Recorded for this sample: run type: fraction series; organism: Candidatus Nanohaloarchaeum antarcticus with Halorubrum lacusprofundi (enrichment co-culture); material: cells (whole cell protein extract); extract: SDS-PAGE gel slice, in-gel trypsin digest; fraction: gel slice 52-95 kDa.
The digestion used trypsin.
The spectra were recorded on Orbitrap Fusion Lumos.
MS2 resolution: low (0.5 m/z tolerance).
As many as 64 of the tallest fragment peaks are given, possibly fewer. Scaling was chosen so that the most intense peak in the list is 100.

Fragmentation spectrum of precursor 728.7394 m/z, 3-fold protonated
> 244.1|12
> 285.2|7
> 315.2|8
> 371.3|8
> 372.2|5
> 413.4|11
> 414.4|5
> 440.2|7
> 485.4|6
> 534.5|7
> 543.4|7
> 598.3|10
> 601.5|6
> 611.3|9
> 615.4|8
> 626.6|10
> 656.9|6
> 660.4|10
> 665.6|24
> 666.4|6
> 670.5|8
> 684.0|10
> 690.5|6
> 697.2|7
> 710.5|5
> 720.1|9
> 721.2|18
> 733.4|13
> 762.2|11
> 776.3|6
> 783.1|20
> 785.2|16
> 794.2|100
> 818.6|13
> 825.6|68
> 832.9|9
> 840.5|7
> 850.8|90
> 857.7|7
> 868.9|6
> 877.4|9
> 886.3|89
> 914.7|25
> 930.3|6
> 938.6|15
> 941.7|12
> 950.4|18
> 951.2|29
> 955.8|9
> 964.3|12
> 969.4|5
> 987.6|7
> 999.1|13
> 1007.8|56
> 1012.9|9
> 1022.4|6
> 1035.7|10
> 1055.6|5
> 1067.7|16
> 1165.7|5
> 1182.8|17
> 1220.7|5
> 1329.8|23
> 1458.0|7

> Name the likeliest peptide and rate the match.
GINEALEQFDEIPKKVVVR (0.99)

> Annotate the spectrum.
y7: 825.6
y7(2+): 413.4
y8: 938.6
y9: 1067.7
y9(2+): 534.5
y10: 1182.8
y11: 1329.8
y11(2+): 665.6
y12: 1458.0
y13(2+): 794.2
y14(2+): 850.8
y15(2+): 886.3
y16(2+): 950.4
y17(2+): 1007.8
b3: 285.2
b5: 485.4
b6: 598.3
y10-17: 1165.7
y16-18(2+): 941.7
b13-18(2+): 720.1

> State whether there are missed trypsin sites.
2, after K14 and K15.

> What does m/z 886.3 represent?
m/z 886.3, ion y15(2+), the last 15 residues (ALEQFDEIPKKVVVR), charge 2+.

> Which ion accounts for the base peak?
At m/z 794.2 the ion is y13(2+), which denotes the last 13 residues (EQFDEIPKKVVVR), charge 2+.